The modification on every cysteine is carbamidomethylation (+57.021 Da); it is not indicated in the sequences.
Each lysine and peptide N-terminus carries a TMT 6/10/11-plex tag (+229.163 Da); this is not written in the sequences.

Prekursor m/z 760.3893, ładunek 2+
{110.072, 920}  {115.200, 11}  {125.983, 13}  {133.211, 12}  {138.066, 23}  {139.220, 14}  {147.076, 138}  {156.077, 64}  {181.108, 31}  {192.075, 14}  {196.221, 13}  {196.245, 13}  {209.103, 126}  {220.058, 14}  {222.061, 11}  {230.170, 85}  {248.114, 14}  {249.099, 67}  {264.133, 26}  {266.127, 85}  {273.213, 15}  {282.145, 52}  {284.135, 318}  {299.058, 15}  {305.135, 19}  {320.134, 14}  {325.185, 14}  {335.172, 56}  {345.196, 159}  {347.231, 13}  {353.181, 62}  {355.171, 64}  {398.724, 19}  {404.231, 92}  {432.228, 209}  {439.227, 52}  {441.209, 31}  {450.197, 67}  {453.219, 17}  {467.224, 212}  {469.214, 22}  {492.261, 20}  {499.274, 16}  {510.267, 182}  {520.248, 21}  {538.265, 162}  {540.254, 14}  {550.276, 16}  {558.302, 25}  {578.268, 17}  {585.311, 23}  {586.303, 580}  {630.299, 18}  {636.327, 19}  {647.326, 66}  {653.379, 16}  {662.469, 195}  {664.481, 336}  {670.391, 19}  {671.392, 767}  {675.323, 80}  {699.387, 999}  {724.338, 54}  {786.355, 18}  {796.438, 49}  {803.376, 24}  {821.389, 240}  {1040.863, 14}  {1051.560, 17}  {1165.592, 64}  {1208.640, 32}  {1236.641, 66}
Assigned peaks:
110.072 Imm-H
147.076 y1
181.108 int(AH-CO)
209.103 int(AH)
230.170 tag ion
264.133 int(PPS-H2O)
266.127 y2-H2O
282.145 int(PPS)
284.135 y2
345.196 b1
353.181 int(PPSA)
355.171 y3
404.231 a2
432.228 b2
441.209 int(PSANA)
467.224 int(PPSAN)
469.214 y4
540.254 y5
578.268 int(PSANAH)
586.303 b4
671.392 a5
699.387 b5
724.338 y7
796.438 b6
803.376 y8-H2O
821.389 y8
1051.560 b9
1208.640 a11
1236.641 b11
Assignment: DSPGIPPSANAHQ
Reliability: confident
Theoretical neutral mass: 1518.7630 Da; Precursor error: +0.7 ppm; Intensity explained: 74%; Backbone bonds with an ion: 10 of 12; Protein: Ribosomal protein S6 kinase alpha-3 (RPS6KA3, P51812); Taxon: Homo sapiens; Measured neutral mass: 1518.764 Da; Termini: one end was not made by the enzyme

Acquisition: Organism: Homo sapiens. The protease here was trypsin.